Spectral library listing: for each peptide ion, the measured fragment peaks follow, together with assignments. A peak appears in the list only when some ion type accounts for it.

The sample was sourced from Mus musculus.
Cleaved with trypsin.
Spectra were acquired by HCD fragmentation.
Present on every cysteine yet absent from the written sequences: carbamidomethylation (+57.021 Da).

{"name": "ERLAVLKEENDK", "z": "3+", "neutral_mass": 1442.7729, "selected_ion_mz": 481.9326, "mz_values": [102.055,129.102,130.086,143.118,147.113,171.113,240.134,258.145,262.140,269.124,286.151,359.156,373.171,376.182,381.684,382.209,399.235,442.277,461.279,470.272,487.214,505.225,541.346,569.341,616.257,634.268,654.430,682.425,762.364,810.519,875.450], "intensity_values": [9,100,26,9,27,4,3,3,8,6,7,4,4,9,4,3,6,8,5,34,6,8,31,46,12,22,19,19,14,4,4], "ion": ["a1","y1-H2O","y1-NH3","int. AV-CO","y1","int. AV","int. KE-H2O","int. KE","y2","b2-NH3","b2","y3-NH3","y6-NH3²⁺","y3","y6²⁺","b3-NH3","b3","a4","b8-H2O²⁺","b4","y4-H2O","y4","a5","b5","y5-H2O","y5","a6","b6","y6","b7","y7"]}
Match probability: 0.99